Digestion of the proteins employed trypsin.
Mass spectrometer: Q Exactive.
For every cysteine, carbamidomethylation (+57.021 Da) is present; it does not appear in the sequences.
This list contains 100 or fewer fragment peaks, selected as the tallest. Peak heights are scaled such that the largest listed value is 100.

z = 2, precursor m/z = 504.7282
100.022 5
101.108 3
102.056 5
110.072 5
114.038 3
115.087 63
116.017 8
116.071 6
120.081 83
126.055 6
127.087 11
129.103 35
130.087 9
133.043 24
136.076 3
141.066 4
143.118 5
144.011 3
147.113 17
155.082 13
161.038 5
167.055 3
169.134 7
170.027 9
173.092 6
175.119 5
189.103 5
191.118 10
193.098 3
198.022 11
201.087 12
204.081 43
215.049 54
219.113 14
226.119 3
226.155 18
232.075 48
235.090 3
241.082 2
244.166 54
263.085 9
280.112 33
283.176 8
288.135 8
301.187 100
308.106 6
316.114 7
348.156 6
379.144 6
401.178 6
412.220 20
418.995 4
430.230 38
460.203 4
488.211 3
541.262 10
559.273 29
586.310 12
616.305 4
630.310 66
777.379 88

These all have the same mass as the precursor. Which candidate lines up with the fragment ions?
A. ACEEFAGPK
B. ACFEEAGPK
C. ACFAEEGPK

C

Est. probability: 0.99
Ions assigned: 301.187 (y3+); 777.379 (y7+); 120.081 (imm F); 630.310 (y6+); 244.166 (y2+); 232.075 (b2+); 204.081 (a2+); 430.230 (y4+); 129.103 (y1-H2O+); 280.112 (internal-CF-CO); 559.273 (y5+); 133.043 (imm C(cam)); 412.220 (y4-H2O+); 226.155 (y2-H2O+); 147.113 (y1+); 219.113 (internal-FA); 155.082 (internal-GP); 201.087 (internal-AE); 127.087 (internal-GP-CO); 541.262 (y5-H2O+); 191.118 (internal-FA-CO); 130.087 (y1-NH3+); 283.176 (y3-H2O+); 316.114 (internal-EEG); 308.106 (internal-CF); 379.144 (b3+); 173.092 (internal-AE-CO); 348.156 (internal-FAE); 102.056 (imm E); 460.203 (y8-H2O++); 101.108 (imm K)